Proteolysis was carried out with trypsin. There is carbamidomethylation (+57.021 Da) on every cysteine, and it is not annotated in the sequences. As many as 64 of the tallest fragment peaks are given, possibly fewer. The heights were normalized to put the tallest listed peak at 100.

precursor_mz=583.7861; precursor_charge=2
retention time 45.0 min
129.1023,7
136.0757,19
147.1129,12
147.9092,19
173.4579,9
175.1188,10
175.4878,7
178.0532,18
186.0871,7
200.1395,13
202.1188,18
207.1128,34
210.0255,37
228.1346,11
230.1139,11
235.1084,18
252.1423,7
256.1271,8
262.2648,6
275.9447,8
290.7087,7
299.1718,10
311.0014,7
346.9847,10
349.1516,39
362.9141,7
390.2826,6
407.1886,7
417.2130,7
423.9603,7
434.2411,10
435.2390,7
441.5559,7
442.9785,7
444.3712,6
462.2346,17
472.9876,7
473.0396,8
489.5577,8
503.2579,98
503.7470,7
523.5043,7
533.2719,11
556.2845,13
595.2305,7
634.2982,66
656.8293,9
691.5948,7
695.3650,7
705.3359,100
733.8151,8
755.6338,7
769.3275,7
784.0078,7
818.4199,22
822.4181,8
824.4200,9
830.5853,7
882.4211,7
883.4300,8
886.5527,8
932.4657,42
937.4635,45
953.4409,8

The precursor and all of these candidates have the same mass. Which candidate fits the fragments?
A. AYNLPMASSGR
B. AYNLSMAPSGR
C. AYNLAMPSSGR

C

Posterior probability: 99%
Annotation:
705.3359	y(7)
503.2579	y(5)
634.2982	y(6)
932.4657	y(9)
349.1516	b(3)
207.1128	a(2)
818.4199	y(8)
136.0757	imm. Y
235.1084	b(2)
462.2346	b(4)
200.1395	int NL-CO
228.1346	int NL
533.2719	b(5)
434.2411	a(4)
175.1188	y(1)
299.1718	int NLA